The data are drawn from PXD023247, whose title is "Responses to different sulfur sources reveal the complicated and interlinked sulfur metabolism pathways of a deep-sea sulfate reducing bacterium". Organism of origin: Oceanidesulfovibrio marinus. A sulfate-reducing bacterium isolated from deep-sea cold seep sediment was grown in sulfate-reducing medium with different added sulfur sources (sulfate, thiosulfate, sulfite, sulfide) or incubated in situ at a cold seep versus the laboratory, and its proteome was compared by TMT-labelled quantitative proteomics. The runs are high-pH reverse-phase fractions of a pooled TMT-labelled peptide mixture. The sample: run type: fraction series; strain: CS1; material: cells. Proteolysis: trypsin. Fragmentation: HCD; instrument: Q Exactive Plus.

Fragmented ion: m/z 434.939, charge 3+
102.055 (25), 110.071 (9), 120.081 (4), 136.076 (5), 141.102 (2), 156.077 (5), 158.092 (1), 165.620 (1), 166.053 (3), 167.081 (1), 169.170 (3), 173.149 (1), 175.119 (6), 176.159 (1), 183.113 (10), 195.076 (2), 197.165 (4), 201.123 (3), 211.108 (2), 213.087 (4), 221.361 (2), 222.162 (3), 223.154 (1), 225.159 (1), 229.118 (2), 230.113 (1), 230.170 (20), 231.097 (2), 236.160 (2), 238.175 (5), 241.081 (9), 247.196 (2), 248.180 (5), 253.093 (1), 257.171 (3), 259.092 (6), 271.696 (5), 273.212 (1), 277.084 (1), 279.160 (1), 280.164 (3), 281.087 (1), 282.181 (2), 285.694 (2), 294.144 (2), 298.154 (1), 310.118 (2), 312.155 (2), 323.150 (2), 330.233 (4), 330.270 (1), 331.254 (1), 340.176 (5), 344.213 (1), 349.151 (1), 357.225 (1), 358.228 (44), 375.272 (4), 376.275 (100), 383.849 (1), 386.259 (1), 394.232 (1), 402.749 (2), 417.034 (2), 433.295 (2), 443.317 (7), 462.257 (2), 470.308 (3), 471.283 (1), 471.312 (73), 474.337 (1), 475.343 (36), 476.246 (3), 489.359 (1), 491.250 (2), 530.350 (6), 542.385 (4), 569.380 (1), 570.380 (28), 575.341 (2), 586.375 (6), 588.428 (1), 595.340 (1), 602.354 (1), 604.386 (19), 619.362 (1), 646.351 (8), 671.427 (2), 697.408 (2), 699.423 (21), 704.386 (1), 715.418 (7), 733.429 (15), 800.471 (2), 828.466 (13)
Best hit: [TMT6plex]-QLVEEVK[TMT6plex] - 0.98
Mods: a TMT 6/10/11-plex tag on the N-terminus and a TMT 6/10/11-plex tag on K7
Elemental formula: C53[13C]8H105N11[15N]2O17
Monoisotopic mass: 1301.7960 Da
Share of listed intensity explained: 73%
Source protein: Glutaredoxin family protein (DQK91_14915, A0A6P1ZF32)
Location: 52-58
Protein's organism: Oceanidesulfovibrio marinus
Peak labels:
imm E: 102.06
internal VE-CO: 201.12
internal VE-H2O: 211.11
internal VE: 229.12
intact tag: 230.17
internal EE-CO: 231.10
y2++: 238.18
internal EE-H2O: 241.08
internal EE: 259.09
a1: 330.23
b1: 358.23
y1: 376.28
a2: 443.32
b2: 471.31
y2: 475.34
a3: 542.39
b3: 570.38
y3-H2O: 586.38
y3: 604.39
a4: 671.43
b4: 699.42
y4-H2O: 715.42
y4: 733.43
a5: 800.47
b5: 828.47